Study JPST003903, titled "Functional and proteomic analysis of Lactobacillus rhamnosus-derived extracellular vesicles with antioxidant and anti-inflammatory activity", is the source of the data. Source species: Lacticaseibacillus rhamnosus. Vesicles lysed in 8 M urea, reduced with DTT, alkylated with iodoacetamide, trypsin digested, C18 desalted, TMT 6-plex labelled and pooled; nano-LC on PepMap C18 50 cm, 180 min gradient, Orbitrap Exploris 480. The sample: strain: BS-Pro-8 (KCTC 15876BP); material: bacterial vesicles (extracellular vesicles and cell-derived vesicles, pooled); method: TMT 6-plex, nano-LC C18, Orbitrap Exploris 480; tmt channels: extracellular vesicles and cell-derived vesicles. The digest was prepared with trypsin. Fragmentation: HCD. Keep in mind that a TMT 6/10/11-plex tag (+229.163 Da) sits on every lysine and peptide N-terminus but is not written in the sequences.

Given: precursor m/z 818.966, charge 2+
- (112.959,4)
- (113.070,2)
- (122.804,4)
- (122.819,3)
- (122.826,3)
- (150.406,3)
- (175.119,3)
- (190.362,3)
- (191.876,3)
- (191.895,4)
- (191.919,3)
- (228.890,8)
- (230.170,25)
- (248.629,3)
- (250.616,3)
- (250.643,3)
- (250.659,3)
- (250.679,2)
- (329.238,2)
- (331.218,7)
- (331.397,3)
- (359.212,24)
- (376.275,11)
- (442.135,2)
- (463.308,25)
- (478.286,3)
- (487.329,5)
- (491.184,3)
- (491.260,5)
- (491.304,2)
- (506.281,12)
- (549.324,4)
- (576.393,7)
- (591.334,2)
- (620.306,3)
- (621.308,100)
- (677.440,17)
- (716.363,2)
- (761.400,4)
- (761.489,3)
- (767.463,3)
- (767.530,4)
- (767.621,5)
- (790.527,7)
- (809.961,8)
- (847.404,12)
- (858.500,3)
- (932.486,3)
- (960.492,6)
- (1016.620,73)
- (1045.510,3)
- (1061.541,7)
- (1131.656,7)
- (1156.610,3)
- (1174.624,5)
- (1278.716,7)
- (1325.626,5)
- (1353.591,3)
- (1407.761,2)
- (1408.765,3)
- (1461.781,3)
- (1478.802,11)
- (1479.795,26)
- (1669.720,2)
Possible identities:
1. EFDPEITISK (99%)
Mods: only the fixed ones; Elemental formula: C69[13C]8H123N13[15N]2O23; Monoisotopic mass: 1635.9125 Da; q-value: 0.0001; Precursor neutral mass: 1635.917 Da; Order taken from the database: P4-E5
Peak assignments: y1 (376.28), y2 (463.31), y3 (576.39), y4 (677.44), y5 (790.53), y7 (1016.62), y8 (1131.66), y9 (1278.72), b1 (359.21), b2 (506.28), b3 (621.31), b5 (847.40), b6 (960.49), b7 (1061.54), b8 (1174.62), b8-18 (1156.61), a1 (331.22), a2 (478.29), precursor-18^2 (809.96), tag ion (230.17)